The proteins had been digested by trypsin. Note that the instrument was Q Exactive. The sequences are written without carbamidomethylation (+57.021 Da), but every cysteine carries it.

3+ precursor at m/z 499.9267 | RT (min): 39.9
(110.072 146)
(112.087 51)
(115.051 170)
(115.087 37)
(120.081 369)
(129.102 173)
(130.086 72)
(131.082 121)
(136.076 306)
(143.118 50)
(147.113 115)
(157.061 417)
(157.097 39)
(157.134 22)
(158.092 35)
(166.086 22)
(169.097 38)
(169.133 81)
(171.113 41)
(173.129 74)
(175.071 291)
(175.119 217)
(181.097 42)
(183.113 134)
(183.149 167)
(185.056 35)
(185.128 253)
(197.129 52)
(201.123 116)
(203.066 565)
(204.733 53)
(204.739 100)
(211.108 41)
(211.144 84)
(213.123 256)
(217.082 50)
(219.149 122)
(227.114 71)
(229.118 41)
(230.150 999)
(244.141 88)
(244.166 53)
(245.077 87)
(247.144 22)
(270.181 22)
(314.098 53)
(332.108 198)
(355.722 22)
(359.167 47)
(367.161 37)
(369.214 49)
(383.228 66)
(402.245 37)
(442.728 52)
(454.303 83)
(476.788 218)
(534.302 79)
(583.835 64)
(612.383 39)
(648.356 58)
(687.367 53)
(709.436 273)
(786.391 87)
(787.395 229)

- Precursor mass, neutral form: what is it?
  1496.758 Da, the result of (m/z minus 1.00728) times 3.

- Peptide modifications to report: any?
  Negative.

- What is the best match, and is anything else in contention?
  SDEVDSRPPLVQR (0.99)

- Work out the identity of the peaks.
  m/z 112.087: imm R-NH3
m/z 158.092: y1-NH3+
m/z 175.071: a2+
m/z 175.119: y1+
m/z 185.056: b2-H2O+
m/z 203.066: b2+
m/z 314.098: b3-H2O+
m/z 332.108: b3+
m/z 359.167: int(DSR)
m/z 402.245: y3+
m/z 476.788: y8++
m/z 534.302: y9++
m/z 583.835: y10++
m/z 612.383: y5+
m/z 648.356: y11++
m/z 709.436: y6+

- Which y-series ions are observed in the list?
  y1, y3, y5, y6, y8, y9, y10 and y11.

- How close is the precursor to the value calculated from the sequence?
  The deviation from the calculated m/z of 499.9267 is 0.0 ppm.

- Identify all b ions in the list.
  b2 and b3.

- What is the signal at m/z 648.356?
  m/z 648.356 = y11++; the last 11 residues (EVDSRPPLVQR), charge 2+.